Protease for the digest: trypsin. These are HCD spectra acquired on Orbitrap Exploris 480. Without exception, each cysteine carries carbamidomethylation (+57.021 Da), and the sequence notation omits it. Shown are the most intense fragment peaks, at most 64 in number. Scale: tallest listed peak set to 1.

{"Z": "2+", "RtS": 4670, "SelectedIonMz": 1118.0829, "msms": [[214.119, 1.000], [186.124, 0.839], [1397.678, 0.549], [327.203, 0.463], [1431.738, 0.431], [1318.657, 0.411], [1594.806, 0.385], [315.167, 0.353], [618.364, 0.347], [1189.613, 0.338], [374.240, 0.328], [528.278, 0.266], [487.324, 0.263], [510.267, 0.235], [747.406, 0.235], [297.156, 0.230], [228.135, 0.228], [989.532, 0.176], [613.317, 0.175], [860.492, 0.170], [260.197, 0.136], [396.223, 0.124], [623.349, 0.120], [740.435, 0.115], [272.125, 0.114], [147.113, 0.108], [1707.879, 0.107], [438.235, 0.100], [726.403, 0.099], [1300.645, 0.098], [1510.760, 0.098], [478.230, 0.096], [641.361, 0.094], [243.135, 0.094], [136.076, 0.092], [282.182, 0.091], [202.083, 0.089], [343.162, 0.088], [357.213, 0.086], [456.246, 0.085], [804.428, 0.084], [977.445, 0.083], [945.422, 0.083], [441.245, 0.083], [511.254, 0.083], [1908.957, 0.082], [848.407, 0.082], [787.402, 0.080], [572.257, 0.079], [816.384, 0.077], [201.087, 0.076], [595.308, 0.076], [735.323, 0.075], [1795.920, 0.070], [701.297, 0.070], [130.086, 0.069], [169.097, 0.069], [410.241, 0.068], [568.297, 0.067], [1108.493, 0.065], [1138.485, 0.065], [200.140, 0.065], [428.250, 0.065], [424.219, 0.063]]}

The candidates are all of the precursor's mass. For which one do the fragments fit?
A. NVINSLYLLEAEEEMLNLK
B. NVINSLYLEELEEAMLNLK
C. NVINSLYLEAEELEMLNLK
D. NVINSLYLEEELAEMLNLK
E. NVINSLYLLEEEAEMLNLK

C, i.e. NVINSLYLEAEELEMLNLK.

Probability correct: 99%
Fragment annotation: 147.113: y1, 260.197: y2, 374.240: y3, 487.324: y4, 618.364: y5, 747.406: y6, 860.492: y7, 989.532: y8, 1189.613: y10, 595.308: y10^2, 1318.657: y11, 1431.738: y12, 1594.806: y13, 1707.879: y14, 1908.957: y16, 214.119: b2, 327.203: b3, 441.245: b4, 528.278: b5, 641.361: b6, 804.428: b7, 130.086: y1-17, 357.213: y3-17, 1300.645: y11-18, 424.219: b4-17, 510.267: b5-18, 511.254: b5-17, 623.349: b6-18, 787.402: b7-17, 186.124: a2, 200.140: internal IN-28, 201.087: internal EA, 202.083: internal NS, 228.135: internal IN, 243.135: internal LE, 297.156: internal INS-18, 315.167: internal INS, 428.250: internal INSL, 478.230: internal NSLY, 136.076: Imm-Y